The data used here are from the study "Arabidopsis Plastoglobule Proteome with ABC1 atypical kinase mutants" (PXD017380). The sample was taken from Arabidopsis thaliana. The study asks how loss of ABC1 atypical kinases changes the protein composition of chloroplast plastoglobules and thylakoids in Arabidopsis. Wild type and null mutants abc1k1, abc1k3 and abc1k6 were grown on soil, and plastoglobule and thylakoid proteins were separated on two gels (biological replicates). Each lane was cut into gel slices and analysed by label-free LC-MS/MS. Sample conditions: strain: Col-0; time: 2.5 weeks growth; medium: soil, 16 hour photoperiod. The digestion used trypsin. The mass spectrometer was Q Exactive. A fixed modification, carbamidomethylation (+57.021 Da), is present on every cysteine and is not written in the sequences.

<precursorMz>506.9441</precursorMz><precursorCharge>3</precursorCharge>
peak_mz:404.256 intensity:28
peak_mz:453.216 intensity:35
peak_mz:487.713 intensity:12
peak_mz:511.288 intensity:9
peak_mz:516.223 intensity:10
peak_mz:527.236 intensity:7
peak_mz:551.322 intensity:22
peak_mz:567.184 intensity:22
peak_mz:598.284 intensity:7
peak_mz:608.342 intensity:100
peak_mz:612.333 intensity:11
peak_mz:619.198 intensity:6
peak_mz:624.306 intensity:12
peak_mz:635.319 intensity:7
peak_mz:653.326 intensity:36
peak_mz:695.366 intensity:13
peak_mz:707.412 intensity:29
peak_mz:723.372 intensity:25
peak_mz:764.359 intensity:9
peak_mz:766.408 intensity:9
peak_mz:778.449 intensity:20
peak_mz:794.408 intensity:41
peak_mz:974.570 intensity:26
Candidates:
- EATDKPVAVGFGISK, probability 90%
Theoretical neutral mass: 1517.8090 Da
Share of listed intensity explained: 61%
Bonds covered: 6 of 14
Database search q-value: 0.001
Neutral mass: 1517.810 Da
Residues the ladder does not order: E1-K5, P6-V7, G12-K15
Ion assignments: 404.256 [y4], 551.322 [y5 +F], 608.342 [y6 +G], 707.412 [y7 +V], 778.449 [y8 +A], 974.570 [y10 +PV], 624.306 [b6-H2O], 723.372 [b7-H2O], 794.408 [b8-H2O]